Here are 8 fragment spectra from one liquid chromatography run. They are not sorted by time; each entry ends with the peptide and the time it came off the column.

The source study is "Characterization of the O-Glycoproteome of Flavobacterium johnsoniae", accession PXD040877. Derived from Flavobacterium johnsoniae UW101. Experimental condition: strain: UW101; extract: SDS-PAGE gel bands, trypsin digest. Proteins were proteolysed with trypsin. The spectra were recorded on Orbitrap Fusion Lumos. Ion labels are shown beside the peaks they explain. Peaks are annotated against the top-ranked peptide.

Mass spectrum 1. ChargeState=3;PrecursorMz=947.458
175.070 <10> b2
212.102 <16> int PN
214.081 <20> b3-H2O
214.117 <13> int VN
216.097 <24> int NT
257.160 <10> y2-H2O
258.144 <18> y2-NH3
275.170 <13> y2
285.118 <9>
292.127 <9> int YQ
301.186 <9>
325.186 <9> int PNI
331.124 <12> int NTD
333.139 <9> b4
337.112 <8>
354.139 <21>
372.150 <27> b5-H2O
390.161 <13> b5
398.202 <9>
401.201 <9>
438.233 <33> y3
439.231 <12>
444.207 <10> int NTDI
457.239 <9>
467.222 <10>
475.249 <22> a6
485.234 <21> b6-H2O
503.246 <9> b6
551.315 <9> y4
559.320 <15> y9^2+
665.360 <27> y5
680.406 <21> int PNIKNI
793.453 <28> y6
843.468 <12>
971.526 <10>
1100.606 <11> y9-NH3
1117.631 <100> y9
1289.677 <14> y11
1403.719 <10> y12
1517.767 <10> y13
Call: SSGTGIVNTDIDYNNGDPNIKNIYQK - very strong, 99%
Eluted at 37.0 min

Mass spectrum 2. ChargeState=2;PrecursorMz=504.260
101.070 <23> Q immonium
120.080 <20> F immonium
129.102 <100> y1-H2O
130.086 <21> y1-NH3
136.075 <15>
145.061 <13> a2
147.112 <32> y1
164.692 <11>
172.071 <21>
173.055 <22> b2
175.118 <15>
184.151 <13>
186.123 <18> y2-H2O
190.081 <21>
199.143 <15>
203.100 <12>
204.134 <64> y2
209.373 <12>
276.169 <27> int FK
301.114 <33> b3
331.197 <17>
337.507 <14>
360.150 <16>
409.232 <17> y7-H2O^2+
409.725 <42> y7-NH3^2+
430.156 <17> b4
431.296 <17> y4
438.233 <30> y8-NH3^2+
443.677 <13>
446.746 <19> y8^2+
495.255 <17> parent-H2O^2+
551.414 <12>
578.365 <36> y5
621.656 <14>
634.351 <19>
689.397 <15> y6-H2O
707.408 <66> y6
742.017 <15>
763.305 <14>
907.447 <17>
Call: DGQEFKVGK - very strong, 99%
Eluted at 22.8 min

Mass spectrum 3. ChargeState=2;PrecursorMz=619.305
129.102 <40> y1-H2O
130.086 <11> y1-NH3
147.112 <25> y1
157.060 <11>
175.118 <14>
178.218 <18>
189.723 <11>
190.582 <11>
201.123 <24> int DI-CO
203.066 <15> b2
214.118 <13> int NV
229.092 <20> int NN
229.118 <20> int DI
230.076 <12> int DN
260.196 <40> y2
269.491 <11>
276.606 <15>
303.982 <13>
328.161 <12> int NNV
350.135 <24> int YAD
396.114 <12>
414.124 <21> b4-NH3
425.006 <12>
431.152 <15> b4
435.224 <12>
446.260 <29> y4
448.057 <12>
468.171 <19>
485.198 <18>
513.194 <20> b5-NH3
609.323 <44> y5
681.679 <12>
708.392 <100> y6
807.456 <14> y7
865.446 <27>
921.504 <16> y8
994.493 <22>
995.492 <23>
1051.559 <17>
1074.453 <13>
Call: SDNNVVYADIK - very strong, 99%
Eluted at 30.7 min

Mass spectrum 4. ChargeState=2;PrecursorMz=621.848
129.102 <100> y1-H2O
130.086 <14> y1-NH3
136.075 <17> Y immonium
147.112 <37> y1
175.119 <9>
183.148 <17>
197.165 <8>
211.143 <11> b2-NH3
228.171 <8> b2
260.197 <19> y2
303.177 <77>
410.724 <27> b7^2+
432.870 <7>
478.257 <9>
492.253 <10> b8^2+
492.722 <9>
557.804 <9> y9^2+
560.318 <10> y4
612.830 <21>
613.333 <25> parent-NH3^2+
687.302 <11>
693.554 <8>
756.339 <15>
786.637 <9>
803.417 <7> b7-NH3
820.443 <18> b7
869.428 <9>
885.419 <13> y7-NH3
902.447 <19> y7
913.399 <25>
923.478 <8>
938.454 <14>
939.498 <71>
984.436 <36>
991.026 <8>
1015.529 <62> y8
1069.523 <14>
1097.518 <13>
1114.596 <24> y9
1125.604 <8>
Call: KVINNNHYLK - very strong, 99%
Likely interfering peptide: ANRDETPEAIK, charge 2, m/z 622.32; its peaks: 687.302 = b6; 913.399 = b8; 984.436 = b9; 1097.518 = b10
Eluted at 21.2 min

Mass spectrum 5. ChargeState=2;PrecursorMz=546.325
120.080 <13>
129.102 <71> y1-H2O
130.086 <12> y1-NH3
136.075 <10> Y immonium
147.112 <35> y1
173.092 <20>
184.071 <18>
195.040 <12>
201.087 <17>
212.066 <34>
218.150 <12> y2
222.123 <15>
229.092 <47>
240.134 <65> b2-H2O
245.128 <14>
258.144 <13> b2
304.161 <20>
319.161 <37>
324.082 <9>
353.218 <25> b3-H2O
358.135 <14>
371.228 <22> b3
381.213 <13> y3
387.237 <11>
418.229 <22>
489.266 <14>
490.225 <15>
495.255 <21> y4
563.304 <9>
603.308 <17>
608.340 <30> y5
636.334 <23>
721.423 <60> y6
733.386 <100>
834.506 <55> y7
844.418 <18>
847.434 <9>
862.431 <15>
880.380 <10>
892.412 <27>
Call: EKILLNYAK - very strong, 99%
Likely interfering peptide: NNEPFAVGDK, charge 2, m/z 545.76; its peaks: 229.092 = b2; 319.161 = y3; 358.135 = b3; 418.229 = y4; 489.266 = y5; 636.334 = y6; 733.386 = y7; 862.431 = y8
Eluted at 28.0 min

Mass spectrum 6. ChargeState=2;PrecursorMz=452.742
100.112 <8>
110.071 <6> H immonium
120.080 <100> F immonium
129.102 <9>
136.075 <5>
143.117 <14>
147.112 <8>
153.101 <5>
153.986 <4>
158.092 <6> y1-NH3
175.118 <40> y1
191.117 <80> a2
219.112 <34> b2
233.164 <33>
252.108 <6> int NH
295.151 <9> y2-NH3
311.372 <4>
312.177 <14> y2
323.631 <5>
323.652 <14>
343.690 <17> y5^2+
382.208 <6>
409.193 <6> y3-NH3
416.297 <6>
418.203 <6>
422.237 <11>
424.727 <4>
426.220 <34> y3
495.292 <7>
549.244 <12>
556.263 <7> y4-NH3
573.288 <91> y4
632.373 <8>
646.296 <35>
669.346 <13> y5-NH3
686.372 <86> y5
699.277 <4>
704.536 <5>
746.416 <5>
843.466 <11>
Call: AFLFNHR - very strong, 99%
Likely interfering peptide: QTGILPNSELRK, charge 3, m/z 452.59; its peaks: 147.112 = y1; 416.297 = y3; 632.373 = y5; 746.416 = y6; 843.466 = y7
Eluted at 27.7 min

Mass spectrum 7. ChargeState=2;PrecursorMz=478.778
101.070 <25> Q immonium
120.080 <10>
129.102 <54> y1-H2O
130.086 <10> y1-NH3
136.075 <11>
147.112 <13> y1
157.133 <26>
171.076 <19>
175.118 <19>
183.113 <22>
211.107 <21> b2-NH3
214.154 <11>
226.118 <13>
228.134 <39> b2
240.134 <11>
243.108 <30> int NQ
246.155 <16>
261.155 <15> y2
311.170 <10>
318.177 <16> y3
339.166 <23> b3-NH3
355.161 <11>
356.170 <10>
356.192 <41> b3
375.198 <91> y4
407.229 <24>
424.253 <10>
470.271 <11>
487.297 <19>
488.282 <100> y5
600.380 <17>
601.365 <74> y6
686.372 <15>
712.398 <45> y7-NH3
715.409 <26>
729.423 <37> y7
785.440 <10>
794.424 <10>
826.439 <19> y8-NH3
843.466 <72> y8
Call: INQLLGGNK - very strong, 99%
Eluted at 26.6 min

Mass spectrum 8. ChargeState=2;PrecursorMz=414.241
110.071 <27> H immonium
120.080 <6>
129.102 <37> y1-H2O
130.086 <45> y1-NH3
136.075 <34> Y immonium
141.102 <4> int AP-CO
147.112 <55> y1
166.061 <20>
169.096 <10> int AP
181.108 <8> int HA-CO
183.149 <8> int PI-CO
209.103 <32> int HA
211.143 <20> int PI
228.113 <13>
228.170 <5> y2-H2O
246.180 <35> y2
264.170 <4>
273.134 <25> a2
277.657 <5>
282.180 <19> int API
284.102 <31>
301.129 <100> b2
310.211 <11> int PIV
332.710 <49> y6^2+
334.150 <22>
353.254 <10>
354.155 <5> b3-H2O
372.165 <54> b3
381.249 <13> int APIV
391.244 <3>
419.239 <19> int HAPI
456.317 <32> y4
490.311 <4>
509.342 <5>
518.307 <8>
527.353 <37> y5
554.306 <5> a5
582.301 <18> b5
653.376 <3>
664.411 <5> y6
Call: YHAPIVK - very strong, 99%
Eluted at 22.5 min